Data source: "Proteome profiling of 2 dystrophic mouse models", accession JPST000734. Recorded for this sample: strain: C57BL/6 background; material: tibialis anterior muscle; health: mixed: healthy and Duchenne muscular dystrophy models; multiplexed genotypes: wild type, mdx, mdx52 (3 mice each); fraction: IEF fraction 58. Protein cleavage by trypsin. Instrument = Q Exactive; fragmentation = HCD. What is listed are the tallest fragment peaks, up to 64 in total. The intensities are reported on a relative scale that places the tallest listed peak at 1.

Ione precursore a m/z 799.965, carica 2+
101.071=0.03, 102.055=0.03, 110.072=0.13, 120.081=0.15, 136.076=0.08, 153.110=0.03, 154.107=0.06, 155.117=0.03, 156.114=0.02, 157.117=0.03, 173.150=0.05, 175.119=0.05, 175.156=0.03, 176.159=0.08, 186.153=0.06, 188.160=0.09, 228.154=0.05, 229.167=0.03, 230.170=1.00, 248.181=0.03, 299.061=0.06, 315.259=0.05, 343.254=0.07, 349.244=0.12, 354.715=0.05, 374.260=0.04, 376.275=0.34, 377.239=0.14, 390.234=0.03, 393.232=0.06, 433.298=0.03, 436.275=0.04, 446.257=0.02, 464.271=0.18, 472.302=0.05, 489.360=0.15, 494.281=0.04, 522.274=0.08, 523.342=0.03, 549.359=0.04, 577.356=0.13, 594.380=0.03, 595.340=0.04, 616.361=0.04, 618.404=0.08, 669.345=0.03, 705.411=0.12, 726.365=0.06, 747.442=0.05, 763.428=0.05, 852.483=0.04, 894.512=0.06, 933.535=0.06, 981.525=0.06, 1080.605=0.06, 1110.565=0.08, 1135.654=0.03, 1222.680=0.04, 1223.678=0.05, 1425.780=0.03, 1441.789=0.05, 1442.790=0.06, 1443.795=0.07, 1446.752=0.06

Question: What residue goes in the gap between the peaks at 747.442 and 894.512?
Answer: The match is phenylalanine (F): gap 147.070, residue mass 147.068.

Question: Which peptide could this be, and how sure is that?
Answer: (tmt)-FSLQFEELK(tmt) (high)

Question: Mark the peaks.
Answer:
230.170  tag ion
376.275  y1
464.271  b2
120.081  imm(F)
489.360  y2
377.239  b1
577.356  b3
705.411  b4
349.244  a1
618.404  y3
1110.565  b7
981.525  b6
894.512  y5
1223.678  y8+i
747.442  y4
549.359  a3
1222.680  y8
436.275  a2
852.483  b5
102.055  imm(E)
101.071  imm(Q)
1135.654  y7
446.257  b2-H2O